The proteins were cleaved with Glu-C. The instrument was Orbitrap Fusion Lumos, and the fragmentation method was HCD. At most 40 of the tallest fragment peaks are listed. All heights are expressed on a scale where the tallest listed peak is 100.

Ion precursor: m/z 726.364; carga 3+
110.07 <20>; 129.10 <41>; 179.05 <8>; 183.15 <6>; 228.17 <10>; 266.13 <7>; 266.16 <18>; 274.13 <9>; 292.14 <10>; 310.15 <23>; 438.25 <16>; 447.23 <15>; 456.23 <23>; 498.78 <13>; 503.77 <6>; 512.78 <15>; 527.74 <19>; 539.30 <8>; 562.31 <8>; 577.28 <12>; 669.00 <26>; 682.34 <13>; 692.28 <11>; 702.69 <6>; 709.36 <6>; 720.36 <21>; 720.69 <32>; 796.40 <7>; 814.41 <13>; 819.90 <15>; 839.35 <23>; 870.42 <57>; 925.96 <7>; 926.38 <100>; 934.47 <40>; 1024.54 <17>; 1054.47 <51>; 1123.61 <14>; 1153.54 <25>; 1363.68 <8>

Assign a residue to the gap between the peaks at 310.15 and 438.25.
Taking the difference yields 128.10, in agreement with lysine (K), residue mass 128.09.

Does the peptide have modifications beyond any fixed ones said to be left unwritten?
Yes. On the peptide: carbamidomethylation on C19.

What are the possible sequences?
ATHKTSTSPIVKSFNRNEC[Carbamidomethyl]
Match confidence: 99%
Runners-up: nothing close

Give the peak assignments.
179.05: y1
692.28: y5
839.35: y6
926.38: y7
1054.47: y8
527.74: y8(2+)
1153.54: y9
577.28: y9(2+)
1363.68: y11
682.34: y11(2+)
819.90: y14(2+)
870.42: y15(2+)
934.47: y16(2+)
669.00: y17(3+)
702.69: y18(3+)
310.15: b3
438.25: b4
539.30: b5
814.41: b8
456.23: b9(2+)
1024.54: b10
512.78: b10(2+)
1123.61: b11
562.31: b11(2+)
925.96: y16-NH3(2+)
292.14: b3-H2O
709.36: b7-H2O
796.40: b8-H2O
447.23: b9-H2O(2+)
503.77: b10-H2O(2+)
720.36: prec-H2O(3+)
720.69: prec-NH3(3+)
228.17: int(VK)
266.16: int(HK)
110.07: immonium H